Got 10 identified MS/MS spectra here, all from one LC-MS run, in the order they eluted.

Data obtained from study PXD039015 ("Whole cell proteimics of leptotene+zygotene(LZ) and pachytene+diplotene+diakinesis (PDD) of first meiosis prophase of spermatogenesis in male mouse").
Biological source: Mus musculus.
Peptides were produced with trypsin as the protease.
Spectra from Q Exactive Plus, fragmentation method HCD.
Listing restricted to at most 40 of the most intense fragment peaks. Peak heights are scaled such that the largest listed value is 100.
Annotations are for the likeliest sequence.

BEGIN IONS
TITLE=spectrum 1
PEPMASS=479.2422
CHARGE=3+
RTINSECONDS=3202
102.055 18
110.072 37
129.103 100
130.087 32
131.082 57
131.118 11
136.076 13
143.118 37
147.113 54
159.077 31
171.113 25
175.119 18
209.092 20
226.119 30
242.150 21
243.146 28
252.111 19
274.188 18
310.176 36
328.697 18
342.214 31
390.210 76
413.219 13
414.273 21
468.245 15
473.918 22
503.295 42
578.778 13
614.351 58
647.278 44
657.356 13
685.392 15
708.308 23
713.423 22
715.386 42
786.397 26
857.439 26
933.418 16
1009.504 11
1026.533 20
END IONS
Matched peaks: 175.119 y1; 390.210 y4; 503.295 y5; 1026.533 y11; 159.077 b2; 708.308 b9; 933.418 b11; 243.146 y5-H2O^2; 1009.504 y11-NH3; 131.082 a2; 252.111 int. GGH; 110.072 imm(H)
Best match: SAGGHPGSGPQLGTGR
Reliability: probable
Also possible: none in contention

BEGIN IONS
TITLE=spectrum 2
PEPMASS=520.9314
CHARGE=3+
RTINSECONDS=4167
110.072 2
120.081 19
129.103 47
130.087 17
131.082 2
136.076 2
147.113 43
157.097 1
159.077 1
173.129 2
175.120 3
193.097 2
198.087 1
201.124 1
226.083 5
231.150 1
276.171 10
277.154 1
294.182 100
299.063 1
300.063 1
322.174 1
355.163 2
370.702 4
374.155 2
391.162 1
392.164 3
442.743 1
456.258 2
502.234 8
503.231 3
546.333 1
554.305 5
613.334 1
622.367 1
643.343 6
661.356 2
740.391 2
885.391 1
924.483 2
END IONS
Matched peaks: 175.120 y1; 643.343 y5; 322.174 y5^2; 740.391 y6; 370.702 y6^2; 924.483 y8; 110.072 imm(H)
Best match: LNGQHSPSPPEIER
Reliability: probable
Also possible: none in contention

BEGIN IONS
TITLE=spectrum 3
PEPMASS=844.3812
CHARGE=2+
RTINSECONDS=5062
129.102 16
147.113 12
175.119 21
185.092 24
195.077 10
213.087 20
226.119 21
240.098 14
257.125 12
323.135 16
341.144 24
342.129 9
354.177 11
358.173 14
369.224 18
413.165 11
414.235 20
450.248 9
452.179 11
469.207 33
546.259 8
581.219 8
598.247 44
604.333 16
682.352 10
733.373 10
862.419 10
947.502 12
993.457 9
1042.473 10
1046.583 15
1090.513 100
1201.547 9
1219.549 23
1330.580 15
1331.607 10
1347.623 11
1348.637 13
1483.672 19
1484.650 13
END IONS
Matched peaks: 147.113 y1; 604.333 y5; 733.373 y6; 862.419 y7; 993.457 y8; 1090.513 y9; 1219.549 y10; 1347.623 y11; 213.087 b2; 341.144 b3; 469.207 b4; 598.247 b5; 129.102 y1-H2O; 1201.547 y10-H2O; 1330.580 y11-NH3; 195.077 b2-H2O; 323.135 b3-H2O; 452.179 b4-NH3; 581.219 b5-NH3; 185.092 a2; 226.119 int. PQ; 257.125 int. QQ; 354.177 int. PQQ; 1348.637 y11 iso1
Best match: DPQQEPMEETENLK
Reliability: secure
Also possible: none in contention

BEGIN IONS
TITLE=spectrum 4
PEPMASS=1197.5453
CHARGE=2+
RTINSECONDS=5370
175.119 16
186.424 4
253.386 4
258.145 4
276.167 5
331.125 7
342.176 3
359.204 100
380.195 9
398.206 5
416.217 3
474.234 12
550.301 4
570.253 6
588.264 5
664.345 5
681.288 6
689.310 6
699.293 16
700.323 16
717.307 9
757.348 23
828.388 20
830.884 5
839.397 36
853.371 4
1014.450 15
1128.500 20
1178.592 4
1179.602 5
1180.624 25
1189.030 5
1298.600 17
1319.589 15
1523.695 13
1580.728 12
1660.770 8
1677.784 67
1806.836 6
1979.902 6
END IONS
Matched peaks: 175.119 y1; 359.204 y3; 474.234 y4; 700.323 y6; 757.348 y7; 828.388 y8; 1014.450 y10; 1128.500 y11; 1298.600 y13; 1523.695 y15; 1580.728 y16; 1677.784 y17; 839.397 y17^2; 1806.836 y18; 258.145 b3; 416.217 b5; 588.264 b7; 717.307 b8; 342.176 y3-NH3; 1660.770 y17-NH3; 830.884 y17-NH3^2; 398.206 b5-H2O; 570.253 b7-H2O; 699.293 b8-H2O; 853.371 b10-H2O; 689.310 a8; 1189.030 precursor-NH3^2; 331.125 int. GTGD; 380.195 int. PGPQ; 550.301 int. PGPQGL
Best match: SGIGTGDEPGPQGLNGEAGPEDPSR
Reliability: secure
Also possible: none in contention

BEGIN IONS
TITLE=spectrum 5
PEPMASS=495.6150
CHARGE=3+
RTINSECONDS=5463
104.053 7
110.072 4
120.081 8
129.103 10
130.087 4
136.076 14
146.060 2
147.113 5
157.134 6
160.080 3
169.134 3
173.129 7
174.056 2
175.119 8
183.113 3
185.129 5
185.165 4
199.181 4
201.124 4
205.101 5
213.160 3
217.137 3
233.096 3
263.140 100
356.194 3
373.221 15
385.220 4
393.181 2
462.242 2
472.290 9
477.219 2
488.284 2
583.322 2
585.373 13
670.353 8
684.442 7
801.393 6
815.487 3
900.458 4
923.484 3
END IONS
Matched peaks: 175.119 y1; 373.221 y3; 472.290 y4; 585.373 y5; 684.442 y6; 815.487 y7; 670.353 b6; 801.393 b7; 900.458 b8; 356.194 y3-NH3; 104.053 imm(M)
Best match: KDNIQAMVIVPTR
Reliability: secure
Also possible: none in contention

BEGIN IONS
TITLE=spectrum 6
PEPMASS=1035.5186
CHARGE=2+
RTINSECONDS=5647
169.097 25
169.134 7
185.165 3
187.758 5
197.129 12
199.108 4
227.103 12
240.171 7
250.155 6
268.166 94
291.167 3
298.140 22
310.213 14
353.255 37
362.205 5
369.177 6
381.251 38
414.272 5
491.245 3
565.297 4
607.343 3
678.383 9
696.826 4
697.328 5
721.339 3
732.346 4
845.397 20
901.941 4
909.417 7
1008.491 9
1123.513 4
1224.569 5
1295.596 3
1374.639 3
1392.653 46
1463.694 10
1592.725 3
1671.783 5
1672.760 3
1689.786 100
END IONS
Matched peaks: 291.167 y3; 362.205 y4; 491.245 y5; 721.339 y7; 909.417 y9; 1008.491 y10; 1123.513 y11; 1224.569 y12; 1295.596 y13; 1392.653 y14; 696.826 y14^2; 1463.694 y15; 732.346 y15^2; 1592.725 y16; 1689.786 y17; 845.397 y17^2; 901.941 y18^2; 169.097 b2; 268.166 b3; 381.251 b4; 607.343 b6; 678.383 b7; 1374.639 y14-H2O; 1671.783 y17-H2O; 1672.760 y17-NH3; 250.155 b3-H2O; 240.171 a3; 353.255 a4; 169.134 int. PV-CO; 197.129 int. PV; 199.108 int. PE-CO; 227.103 int. PE; 298.140 int. PEA; 310.213 int. PVI; 369.177 int. EAPA; 697.328 y14^2 iso1
Best match: APVIPEAPATDVSTTEEAGSK
Reliability: secure
Also possible: none in contention

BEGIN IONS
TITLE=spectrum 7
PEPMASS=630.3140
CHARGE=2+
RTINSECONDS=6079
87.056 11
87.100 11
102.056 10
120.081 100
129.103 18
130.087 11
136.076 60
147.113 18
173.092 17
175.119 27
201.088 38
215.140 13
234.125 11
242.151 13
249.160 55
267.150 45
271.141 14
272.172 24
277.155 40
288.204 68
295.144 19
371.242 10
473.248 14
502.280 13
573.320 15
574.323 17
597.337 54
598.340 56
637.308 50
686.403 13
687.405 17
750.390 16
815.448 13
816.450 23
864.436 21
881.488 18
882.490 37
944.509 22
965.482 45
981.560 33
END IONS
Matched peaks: 175.119 y1; 637.308 y5; 750.390 y6; 864.436 y7; 965.482 y8; 295.144 b2; 267.150 a2; 87.056 imm(N); 120.081 imm(F)
Best match: FFTNISNFNR
Reliability: secure
Also possible: none in contention

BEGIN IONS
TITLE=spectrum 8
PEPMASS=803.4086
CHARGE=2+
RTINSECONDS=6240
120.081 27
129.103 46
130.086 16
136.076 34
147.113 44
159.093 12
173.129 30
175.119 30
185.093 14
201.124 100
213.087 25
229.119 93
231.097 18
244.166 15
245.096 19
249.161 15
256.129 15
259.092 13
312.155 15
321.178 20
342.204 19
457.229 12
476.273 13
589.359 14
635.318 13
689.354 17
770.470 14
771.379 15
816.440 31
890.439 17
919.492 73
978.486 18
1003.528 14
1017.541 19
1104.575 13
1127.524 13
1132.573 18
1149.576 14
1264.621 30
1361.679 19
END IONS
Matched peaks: 147.113 y1; 321.178 y3; 919.492 y8; 1149.576 y10; 1264.621 y11; 689.354 y12^2; 229.119 b2; 342.204 b3; 457.229 b4; 129.103 y1-H2O; 130.086 y1-NH3; 1132.573 y10-NH3; 201.124 a2; 213.087 int. TE-H2O; 231.097 int. TE
Best match: DLLDTEPMKELSSK
Reliability: probable
Also possible: none in contention

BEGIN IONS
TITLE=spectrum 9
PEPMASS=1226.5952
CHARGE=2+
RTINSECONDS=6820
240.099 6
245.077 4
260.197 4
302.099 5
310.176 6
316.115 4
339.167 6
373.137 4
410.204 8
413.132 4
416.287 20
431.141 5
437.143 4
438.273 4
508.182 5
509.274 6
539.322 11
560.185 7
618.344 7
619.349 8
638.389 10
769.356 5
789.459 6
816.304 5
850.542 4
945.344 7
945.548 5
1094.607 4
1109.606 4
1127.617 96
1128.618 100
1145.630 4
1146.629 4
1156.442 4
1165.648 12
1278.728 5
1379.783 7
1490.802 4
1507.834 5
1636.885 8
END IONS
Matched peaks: 310.176 y2; 438.273 y3; 539.322 y4; 638.389 y5; 850.542 y7; 1094.607 y9; 1165.648 y10; 1278.728 y11; 1379.783 y12; 1507.834 y13; 1636.885 y14; 316.115 b3; 431.141 b4; 560.185 b5; 816.304 b7; 945.344 b8; 1490.802 y13-NH3; 413.132 b4-H2O; 1156.442 b10-H2O; 302.099 int. GED; 373.137 int. DEQ
Best match: (+42.01)-SGEDEQQEQTIAEDLVVTKYK
Reliability: secure
Also possible: none in contention

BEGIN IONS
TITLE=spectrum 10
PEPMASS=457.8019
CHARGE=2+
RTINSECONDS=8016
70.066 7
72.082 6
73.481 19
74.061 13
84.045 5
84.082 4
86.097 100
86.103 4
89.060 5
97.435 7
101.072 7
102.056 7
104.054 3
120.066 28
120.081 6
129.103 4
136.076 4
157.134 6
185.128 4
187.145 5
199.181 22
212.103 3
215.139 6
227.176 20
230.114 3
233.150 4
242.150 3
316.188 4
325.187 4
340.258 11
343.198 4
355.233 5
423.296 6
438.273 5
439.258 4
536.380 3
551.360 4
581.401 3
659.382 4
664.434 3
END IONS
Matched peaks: 120.066 y1; 233.150 y2; 227.176 b2; 340.258 b3; 581.401 b5; 102.056 y1-H2O; 215.139 y2-H2O; 316.188 y3-H2O; 664.434 b6-H2O; 199.181 a2; 212.103 int. QT-H2O; 230.114 int. QT; 242.150 int. LQ; 325.187 int. LQT-H2O; 343.198 int. LQT; 355.233 int. LLQ; 74.061 imm(T); 84.045 imm(Q-NH3); 86.097 imm(L/I); 101.072 imm(Q)
Best match: ILLLQTLT
Reliability: secure
Also possible: none in contention